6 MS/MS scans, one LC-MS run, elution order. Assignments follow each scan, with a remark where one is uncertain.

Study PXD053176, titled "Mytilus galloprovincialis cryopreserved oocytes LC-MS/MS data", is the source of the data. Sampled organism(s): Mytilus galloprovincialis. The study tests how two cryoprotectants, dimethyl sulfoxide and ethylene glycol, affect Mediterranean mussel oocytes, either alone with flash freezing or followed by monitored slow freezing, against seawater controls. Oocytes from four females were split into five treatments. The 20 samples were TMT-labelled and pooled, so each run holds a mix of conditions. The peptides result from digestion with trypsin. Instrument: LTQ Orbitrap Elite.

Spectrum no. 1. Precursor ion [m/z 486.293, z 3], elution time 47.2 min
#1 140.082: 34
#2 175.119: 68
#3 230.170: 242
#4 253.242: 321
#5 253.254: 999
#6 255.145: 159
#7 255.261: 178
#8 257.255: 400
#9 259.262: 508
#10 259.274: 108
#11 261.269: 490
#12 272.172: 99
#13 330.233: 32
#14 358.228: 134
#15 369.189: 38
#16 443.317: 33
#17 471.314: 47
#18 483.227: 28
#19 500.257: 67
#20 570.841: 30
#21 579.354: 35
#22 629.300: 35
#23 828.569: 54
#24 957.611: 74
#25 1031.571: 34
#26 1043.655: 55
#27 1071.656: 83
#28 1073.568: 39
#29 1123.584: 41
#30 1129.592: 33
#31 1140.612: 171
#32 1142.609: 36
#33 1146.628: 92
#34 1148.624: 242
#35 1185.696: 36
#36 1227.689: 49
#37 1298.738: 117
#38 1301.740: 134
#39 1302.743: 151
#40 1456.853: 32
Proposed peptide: [+229.1629]-QIK[+229.1629]ENNPR
Probability: 99%
Could also be: none found
Species: Mytilus galloprovincialis
Interpreted peaks:
175.119,y1
230.170,whole tag
255.145,y2-NH3
272.172,y2
330.233,a1
358.228,b1
369.189,y3-NH3
443.317,a2
471.314,b2
483.227,y4-NH3
500.257,y4
629.300,y5
828.569,b3
957.611,b4
1043.655,a5
1071.656,b5
1185.696,b6

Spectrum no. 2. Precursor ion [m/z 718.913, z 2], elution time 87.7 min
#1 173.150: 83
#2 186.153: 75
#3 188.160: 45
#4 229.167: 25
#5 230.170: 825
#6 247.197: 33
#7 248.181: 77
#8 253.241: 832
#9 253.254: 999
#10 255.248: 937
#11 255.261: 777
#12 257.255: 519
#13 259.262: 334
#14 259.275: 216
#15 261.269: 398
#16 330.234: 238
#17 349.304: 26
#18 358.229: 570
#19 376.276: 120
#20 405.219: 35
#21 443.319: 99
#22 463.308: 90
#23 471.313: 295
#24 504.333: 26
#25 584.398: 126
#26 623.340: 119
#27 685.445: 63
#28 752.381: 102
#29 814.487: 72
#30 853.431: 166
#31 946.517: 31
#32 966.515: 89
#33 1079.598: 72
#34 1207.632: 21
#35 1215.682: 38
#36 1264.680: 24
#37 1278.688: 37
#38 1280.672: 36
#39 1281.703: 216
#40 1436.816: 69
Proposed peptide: [+229.1629]-QILTEC[+57.0215]SK[+229.1629]
Probability: 99%
Could also be: none found
Species: Mytilus galloprovincialis
Interpreted peaks:
230.170,whole tag
330.234,a1
358.229,b1
376.276,y1
443.319,a2
463.308,y2
471.313,b2
584.398,b3
623.340,y3
685.445,b4
752.381,y4
814.487,b5
853.431,y5
966.515,y6
1079.598,y7
1436.816,precursor

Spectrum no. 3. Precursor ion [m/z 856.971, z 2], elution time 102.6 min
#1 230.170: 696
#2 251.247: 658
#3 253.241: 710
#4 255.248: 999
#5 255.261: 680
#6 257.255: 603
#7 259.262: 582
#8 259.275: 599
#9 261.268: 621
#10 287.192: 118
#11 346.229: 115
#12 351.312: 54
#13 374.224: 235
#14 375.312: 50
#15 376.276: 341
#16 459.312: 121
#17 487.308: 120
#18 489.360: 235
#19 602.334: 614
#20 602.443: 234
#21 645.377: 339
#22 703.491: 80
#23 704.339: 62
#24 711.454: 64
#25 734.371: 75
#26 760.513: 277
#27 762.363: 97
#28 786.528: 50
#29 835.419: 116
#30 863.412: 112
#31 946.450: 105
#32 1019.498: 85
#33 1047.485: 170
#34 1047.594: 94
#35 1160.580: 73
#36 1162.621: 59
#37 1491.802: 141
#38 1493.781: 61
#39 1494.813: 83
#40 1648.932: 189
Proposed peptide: [+229.1629]-GSIDC[+57.0215]TM[+15.9949]TIIK[+229.1629]
Probability: 99%
Could also be: none found
Species: Mytilus galloprovincialis
Interpreted peaks:
230.170,whole tag
287.192,b1
346.229,a2
374.224,b2
376.276,y1
459.312,a3
487.308,b3
489.360,y2
602.334,b4
602.443,y3
703.491,y4
734.371,a5
762.363,b5
786.528,y5-CH4SO
835.419,a6
863.412,b6
946.450,b7-CH4SO
1160.580,b9-CH4SO

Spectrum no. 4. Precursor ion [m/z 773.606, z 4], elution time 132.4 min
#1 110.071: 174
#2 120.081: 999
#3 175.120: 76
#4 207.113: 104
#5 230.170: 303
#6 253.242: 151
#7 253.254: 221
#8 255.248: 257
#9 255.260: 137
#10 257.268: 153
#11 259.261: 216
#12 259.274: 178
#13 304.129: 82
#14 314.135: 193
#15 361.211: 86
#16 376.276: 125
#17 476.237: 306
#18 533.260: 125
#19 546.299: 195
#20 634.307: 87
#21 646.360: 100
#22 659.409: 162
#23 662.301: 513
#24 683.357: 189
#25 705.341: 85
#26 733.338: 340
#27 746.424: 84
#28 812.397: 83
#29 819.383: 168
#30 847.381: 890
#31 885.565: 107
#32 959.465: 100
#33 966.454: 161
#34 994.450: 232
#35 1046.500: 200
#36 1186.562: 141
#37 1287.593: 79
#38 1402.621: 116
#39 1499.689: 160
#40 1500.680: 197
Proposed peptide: [+229.1629]-MNGEANFISSFTPDM[+15.9949]SASFEHSGNLR
Probability: 75%
Could also be: [+229.1629]-M[+15.9949]NGEANFISSFTPDMSASFEHSGNLR (10%)
Positional isomers that this scan does not fully resolve.
Species: Mytilus galloprovincialis
Interpreted peaks for the leading candidate:
110.071,imm(H)
120.081,imm(F)
175.120,y1
230.170,whole tag
314.135,int. TPD
361.211,b1
546.299,y5
683.357,y6
812.397,y7
959.465,y8
1046.500,y9
1186.562,y11-H2O
1402.621,b24^2+
1499.689,y14-CH4SO
1500.680,y14-CH4SO isotope

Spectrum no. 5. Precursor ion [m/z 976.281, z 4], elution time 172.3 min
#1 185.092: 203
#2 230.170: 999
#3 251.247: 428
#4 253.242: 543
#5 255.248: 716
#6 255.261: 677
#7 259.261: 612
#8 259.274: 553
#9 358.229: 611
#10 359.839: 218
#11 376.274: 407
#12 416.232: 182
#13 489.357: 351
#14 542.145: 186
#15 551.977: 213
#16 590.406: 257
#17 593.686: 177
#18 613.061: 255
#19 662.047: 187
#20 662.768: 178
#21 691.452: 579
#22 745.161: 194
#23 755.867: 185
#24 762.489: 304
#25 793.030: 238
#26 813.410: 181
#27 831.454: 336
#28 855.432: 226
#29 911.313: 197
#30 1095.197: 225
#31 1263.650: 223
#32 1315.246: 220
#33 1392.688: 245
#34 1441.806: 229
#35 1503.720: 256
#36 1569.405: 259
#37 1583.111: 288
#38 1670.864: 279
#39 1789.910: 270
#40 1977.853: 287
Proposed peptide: [+229.1629]-QPFTQVAFDEIHLK[+229.1629]EDIEEDPSLATTLK[+229.1629]
Probability: 90%
Could also be: none found
Interpreted peaks:
230.170,whole tag
358.229,b1
376.274,y1
489.357,y2
590.406,y3
691.452,y4
762.489,y5
813.410,b12-NH3^2+
831.454,b5
1263.650,b9
1392.688,b10
1789.910,y14

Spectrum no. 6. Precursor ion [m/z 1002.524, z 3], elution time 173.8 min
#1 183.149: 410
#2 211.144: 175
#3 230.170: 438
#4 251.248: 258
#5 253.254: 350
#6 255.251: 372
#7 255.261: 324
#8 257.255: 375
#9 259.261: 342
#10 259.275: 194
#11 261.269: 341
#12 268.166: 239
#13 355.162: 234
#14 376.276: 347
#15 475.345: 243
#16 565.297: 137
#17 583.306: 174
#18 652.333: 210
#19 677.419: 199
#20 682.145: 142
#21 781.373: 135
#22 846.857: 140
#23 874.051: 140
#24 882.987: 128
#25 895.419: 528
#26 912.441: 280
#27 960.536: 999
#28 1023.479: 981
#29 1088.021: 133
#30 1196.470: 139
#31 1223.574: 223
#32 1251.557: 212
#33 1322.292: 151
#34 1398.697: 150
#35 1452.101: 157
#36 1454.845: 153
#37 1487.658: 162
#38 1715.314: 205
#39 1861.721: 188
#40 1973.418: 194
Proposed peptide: [+229.1629]-VYC[+57.0215]ENQPMLPIGLSDVPGEAMVK[+229.1629]
Probability: 90%
Could also be: none found
Interpreted peaks:
230.170,whole tag
268.166,int. PIG
355.162,int. PGEA
376.276,y1
475.345,y2
583.306,int. PIGLSD
652.333,b3
677.419,y4
781.373,b4
895.419,b5
960.536,y7
1023.479,b6
1223.574,a8
1251.557,b8